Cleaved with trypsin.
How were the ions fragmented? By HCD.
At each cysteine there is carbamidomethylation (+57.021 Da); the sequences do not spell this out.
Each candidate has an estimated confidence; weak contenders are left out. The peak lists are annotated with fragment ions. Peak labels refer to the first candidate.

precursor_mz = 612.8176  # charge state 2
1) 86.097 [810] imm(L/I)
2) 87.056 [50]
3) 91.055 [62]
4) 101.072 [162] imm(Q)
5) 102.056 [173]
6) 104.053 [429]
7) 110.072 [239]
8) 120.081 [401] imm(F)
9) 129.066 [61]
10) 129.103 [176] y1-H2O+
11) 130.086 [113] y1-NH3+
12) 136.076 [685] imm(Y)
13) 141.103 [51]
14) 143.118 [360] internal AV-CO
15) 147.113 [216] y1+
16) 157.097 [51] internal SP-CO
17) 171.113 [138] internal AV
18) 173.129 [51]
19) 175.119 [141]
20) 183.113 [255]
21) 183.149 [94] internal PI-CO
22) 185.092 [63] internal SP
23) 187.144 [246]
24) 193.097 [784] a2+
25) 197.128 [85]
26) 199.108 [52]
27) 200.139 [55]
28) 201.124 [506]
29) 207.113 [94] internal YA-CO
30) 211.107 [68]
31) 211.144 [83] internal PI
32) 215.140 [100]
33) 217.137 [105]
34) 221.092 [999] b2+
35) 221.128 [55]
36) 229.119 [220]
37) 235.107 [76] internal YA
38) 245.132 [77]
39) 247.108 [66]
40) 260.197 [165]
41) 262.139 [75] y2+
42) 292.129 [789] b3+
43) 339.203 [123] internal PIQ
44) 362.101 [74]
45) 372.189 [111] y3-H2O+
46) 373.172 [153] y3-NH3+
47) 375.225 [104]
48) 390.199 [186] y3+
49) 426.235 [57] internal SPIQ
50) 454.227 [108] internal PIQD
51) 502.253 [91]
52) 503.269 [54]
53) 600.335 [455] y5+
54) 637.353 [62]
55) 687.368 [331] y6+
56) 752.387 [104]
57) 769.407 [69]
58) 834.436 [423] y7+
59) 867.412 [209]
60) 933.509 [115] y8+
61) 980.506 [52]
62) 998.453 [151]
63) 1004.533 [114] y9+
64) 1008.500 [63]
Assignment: GYAVFSPIQDK - high, 99%
Mods: none | Molecular formula: C57H85N13O17 | Precursor error: +1.6 ppm | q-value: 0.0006 | Neutral mass: 1223.621 Da | Stretches of unproven order: G1-Y2, P7-I8